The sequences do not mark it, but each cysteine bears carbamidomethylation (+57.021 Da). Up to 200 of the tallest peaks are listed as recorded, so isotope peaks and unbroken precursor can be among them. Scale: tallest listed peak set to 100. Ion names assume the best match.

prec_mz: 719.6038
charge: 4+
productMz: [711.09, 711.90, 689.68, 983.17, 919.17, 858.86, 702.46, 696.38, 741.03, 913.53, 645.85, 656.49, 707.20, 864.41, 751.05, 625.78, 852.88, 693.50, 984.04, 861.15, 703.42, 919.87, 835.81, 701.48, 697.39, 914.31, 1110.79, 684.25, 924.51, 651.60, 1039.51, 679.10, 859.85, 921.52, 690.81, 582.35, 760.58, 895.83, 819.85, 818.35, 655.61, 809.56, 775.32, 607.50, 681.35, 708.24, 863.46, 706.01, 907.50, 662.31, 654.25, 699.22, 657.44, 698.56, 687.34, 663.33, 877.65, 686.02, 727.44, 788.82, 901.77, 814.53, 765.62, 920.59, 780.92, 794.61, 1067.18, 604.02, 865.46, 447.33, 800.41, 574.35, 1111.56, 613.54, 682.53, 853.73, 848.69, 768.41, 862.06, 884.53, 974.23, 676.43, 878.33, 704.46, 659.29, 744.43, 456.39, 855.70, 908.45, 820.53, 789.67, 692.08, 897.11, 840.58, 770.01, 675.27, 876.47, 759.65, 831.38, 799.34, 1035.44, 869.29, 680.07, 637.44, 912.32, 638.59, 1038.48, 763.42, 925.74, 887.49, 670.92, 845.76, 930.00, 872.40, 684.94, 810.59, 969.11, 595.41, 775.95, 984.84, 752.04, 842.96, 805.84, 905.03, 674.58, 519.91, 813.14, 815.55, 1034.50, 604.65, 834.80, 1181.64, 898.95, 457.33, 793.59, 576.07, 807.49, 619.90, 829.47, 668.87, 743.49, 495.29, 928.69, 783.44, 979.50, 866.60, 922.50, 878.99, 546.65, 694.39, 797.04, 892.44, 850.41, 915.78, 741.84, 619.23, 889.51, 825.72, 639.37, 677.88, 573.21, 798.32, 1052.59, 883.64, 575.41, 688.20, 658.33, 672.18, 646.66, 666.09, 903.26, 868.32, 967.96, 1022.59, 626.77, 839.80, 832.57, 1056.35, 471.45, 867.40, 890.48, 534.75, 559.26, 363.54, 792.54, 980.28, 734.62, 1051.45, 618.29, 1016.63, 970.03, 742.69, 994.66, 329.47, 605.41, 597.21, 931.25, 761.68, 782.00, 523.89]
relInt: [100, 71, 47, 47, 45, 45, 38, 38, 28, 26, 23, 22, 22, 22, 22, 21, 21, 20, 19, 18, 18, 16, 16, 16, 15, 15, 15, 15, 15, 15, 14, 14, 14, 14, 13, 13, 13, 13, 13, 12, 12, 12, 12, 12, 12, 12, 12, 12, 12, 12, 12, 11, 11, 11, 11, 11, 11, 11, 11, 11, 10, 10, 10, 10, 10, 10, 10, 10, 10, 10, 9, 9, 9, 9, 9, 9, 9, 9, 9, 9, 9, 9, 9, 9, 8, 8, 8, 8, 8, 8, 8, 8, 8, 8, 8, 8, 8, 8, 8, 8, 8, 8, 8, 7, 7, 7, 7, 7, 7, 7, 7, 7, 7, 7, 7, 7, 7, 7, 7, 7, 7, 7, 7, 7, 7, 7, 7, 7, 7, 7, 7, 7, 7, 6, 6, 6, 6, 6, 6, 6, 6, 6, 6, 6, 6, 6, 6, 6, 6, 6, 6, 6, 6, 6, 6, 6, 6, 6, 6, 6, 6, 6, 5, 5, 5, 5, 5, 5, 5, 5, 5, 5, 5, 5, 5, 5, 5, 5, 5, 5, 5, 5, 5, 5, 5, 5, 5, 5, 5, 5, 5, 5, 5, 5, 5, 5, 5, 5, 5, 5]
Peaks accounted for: 656.49 -> y6, 657.44 -> y6 M+1, 743.49 -> y7, 814.53 -> y8, 815.55 -> y8 M+1, 921.52 -> y18++ or b8, 983.17 -> b18++, 1034.50 -> b9, 1067.18 -> b20++, 1110.79 -> b21++
Candidate sequences:
1. YIEEGSNQITAISKGDEEPASPEAARL (90%)
Mods: none
Elemental formula: C122H195N33O47
Calculated mass: 2874.3883 Da
Precursor error: -0.8 ppm
Intensity explained: 7%
Bond coverage: 5 of 26
Precursor neutral mass: 2874.386 Da
Stretches of unproven order: Y1-I9, T10-E18, P22-L27

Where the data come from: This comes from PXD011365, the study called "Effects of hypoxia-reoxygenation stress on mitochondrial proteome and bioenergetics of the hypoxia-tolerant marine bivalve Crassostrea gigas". Derived from Magallana gigas. The sample: material: gill mitochondria; extract: phosphoprotein-enriched mitochondrial proteins. The proteins were cleaved with trypsin. Expect fragment mass errors of up to 0.5 m/z.